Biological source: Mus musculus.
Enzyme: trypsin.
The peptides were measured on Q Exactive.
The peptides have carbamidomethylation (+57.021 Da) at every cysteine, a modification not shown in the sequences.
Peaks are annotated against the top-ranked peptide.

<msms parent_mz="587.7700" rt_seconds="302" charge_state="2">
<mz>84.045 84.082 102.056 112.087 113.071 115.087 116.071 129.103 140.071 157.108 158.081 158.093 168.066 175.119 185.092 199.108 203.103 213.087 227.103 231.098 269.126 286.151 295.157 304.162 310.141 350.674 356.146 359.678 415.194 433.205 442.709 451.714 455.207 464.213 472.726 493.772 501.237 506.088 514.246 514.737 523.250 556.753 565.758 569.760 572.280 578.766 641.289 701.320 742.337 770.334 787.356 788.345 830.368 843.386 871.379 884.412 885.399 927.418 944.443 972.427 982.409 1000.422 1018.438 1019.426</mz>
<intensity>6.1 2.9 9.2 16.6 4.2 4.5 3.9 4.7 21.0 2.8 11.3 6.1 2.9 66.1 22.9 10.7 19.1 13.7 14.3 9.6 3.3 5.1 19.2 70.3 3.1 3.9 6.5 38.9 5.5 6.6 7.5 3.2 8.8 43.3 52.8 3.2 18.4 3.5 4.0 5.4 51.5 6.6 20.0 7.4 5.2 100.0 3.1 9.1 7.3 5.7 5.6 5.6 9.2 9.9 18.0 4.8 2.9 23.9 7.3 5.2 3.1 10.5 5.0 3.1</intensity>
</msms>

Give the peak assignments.
175.119	y_1 +R
304.162	y_2 +E
433.205	y_3 +E
295.157	y_4++ +R
359.678	y_5++ +E
944.443	y_7 +PE
472.726	y_7++
523.250	y_8++ +T
231.098	b_2 +ET
742.337	b_6
871.379	b_7 +E
1000.422	b_8 +E
157.108	y_1-H2O
158.093	y_1-NH3
286.151	y_2-H2O
415.194	y_3-H2O
572.280	y_4-NH3
701.320	y_5-NH3
350.674	y_5-H2O++
830.368	y_6-NH3
927.418	y_7-NH3
464.213	y_7-NH3++
514.246	y_8-H2O++
514.737	y_8-NH3++
213.087	b_2-H2O
310.141	b_3-H2O
982.409	b_8-H2O
102.056	a_1
203.103	a_2
843.386	a_7
972.427	a_8
578.766	parent-H2O++
199.108	internal-TP
227.103	internal-PE
356.146	internal-PEE
641.289	internal-PEERE
770.334	internal-PEEREE
84.045	immonium E-H2O
112.087	immonium R-NH3

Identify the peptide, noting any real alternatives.
ETPEEREER
How sure: 0.99
Lower-ranked matches: none in contention

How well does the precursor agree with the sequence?
Using the theoretical m/z of 587.7704, one obtains an error of -0.6 ppm.

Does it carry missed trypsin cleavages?
It contains 1, located after R6.

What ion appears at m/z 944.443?
The signal at m/z 944.443 corresponds to y_7, namely the last 7 residues (PEEREER), charge 1+.

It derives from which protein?
Gag-Pol polyprotein (gag-pro-pol, G4V4Z1), residues 433 to 441; the same sequence is also encoded elsewhere (other genes: 13).